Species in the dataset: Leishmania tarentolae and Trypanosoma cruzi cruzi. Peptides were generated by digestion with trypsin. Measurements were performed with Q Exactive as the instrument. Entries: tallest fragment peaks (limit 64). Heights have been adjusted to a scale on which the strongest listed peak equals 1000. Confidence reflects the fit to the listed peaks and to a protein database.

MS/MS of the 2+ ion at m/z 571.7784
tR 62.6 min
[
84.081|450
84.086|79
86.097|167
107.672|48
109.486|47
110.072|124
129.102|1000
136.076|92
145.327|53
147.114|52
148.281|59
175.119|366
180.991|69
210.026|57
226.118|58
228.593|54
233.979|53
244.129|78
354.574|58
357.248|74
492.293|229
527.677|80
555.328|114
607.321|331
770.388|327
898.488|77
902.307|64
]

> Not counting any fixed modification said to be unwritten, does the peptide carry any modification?
Negative.

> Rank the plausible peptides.
EDKYDAFVR
Probability: 99%

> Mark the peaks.
imm K-NH3 (84.08), imm Y (136.08), y1 (175.12), y4 (492.29), y5 (607.32), y6 (770.39), y7 (898.49)

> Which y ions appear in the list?
y1, y4, y5, y6 and y7.